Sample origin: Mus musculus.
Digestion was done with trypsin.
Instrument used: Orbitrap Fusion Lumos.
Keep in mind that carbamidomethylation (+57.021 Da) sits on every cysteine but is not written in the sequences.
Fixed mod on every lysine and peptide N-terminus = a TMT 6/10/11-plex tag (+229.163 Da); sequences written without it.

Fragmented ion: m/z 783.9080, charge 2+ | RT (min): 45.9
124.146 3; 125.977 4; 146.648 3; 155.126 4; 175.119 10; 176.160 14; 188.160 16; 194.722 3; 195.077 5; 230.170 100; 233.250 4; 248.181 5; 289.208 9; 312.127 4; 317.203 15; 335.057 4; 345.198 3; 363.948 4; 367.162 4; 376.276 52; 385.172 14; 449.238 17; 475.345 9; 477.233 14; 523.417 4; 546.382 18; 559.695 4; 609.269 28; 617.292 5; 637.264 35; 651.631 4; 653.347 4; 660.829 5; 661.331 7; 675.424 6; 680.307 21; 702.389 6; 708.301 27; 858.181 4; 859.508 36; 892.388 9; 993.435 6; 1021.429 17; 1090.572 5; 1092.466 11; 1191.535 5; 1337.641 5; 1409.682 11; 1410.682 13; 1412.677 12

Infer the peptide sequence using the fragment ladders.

For the precursor at m/z 783.9080 in charge state 2+, the neutral mass is 1565.801 Da.

y series | from C-terminus | start H2O + H+ (19.018):
y1 376.276: +357.258 = K(+229.16)
y2 475.345: +99.069 = V
y3 546.382: +71.037 = A
y4 675.424: +129.042 = E
y6 859.508: +184.084 = possibly P + S
y8 1090.572: +231.064 = possibly A + C(+57.02)
From the final y ion to the whole peptide (MH+): 476.24 = possibly C(+57.02) + S, after taking off the terminal +229.16

b fragments, read from the N-terminus, starting with one proton (1.007):
b1 317.203: +316.196 = S with the terminal +229.16
b2 477.233: +160.030 = C(+57.02)
b3 637.264: +160.031 = C(+57.02)
b4 708.301: +71.037 = A
b6 892.388: +184.087 = possibly P + S
b7 1021.429: +129.041 = E
b8 1092.466: +71.037 = A
b9 1191.535: +99.069 = V
From the last b ion up to MH+ less water: 357.26 = K(+229.16)

The steps fix SCCA[184.087 Da]EAVK, where a mass stands for residues that they leave open.

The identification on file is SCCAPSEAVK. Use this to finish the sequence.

The gap of 184.087 is PS, calculated 184.085.
Peptide mass: 1565.795 Da (calculated).

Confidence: high
Interpreted peaks:
376.276  y1 +K
475.345  y2 +V
546.382  y3 +A
675.424  y4 +E
859.508  y6 +PS
1090.572  y8 +CA
317.203  b1 +S
477.233  b2 +C
637.264  b3 +C
708.301  b4 +A
892.388  b6 +PS
1021.429  b7 +E
1092.466  b8 +A
1191.535  b9 +V
617.292  y9-NH3^2
289.208  a1
449.238  a2
609.269  a3
680.307  a4
993.435  a7
385.172  int. APSE
230.170  whole tag